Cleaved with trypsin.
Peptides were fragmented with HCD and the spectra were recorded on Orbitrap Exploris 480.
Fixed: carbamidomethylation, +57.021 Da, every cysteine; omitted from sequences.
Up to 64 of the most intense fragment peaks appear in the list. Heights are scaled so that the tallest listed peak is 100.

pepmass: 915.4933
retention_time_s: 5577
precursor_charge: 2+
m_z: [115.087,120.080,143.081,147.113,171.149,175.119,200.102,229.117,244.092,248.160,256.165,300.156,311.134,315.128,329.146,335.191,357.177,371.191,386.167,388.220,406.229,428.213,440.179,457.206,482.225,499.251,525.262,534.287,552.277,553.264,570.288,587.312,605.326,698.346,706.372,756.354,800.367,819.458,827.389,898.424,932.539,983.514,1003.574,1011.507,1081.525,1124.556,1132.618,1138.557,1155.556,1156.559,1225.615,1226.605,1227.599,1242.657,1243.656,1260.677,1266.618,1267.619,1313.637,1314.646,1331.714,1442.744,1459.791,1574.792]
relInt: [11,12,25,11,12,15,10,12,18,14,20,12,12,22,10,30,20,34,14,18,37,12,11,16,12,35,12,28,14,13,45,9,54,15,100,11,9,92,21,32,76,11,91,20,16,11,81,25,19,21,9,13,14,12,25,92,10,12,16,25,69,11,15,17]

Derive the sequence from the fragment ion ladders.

The 2+ precursor at m/z 915.4933 corresponds to a neutral mass of 1828.972 Da.

y ions in order from the C-terminus, measured from water plus a proton (19.018):
y1 147.113: +128.095 = K
y2 248.160: +101.047 = T
y3 335.191: +87.031 = S
y4 406.229: +71.038 = A
y5 534.287: +128.058 = Q
y6 605.326: +71.039 = A
y7 706.372: +101.046 = T
y8 819.458: +113.086 = L/I
y9 932.539: +113.081 = L/I
y10 1003.574: +71.035 = A
y11 1132.618: +129.044 = E
y12 1260.677: +128.059 = Q
y13 1331.714: +71.037 = A
y15 1574.792: +243.078 = possibly D + Q, or E + N
From the last y ion up to MH+: 255.19 = possibly R + V

Reading the b ions from the N-terminus, with a proton (1.007) as the start:
b2 143.081: +142.074 = perhaps A + A
b3 256.165: +113.084 = L/I
b4 371.191: +115.026 = D
b5 499.251: +128.060 = Q
b6 570.288: +71.037 = A
b7 698.346: +128.058 = Q
b8 827.389: +129.043 = E
b9 898.424: +71.035 = A
b10 1011.507: +113.083 = L/I

Combined: {142.074}LDQAQEALLTAQASTK. These steps give only the mass of each gap. I and L are not distinguished.

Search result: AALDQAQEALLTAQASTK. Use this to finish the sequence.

- AA: calculated 142.074, observed 142.074
Whole peptide: calculated 1828.953 Da, measured 1828.972.

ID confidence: 90%
Annotated peaks:
a2	115.087
b2	143.081
y1	147.113
internal QA	200.102
internal LD	229.117
internal DQ	244.092
y2	248.160
b3	256.165
internal ALD	300.156
internal AQE-H2O	311.134
internal DQA	315.128
internal AQE	329.146
y3	335.191
internal LDQ	357.177
b4	371.191
y4-H2O	388.220
y4	406.229
internal ALDQ	428.213
internal QAQE	457.206
b5-NH3	482.225
b5	499.251
y5	534.287
b6-H2O	552.277
b6-NH3	553.264
b6	570.288
y6-H2O	587.312
y6	605.326
b7	698.346
y7	706.372
y8	819.458
b8	827.389
b9	898.424
y9	932.539
a10	983.514
y10	1003.574
b10	1011.507
y11	1132.618
y12-H2O	1242.657
y12-NH3	1243.656
y12	1260.677
y13	1331.714
y14-NH3	1442.744
y15	1574.792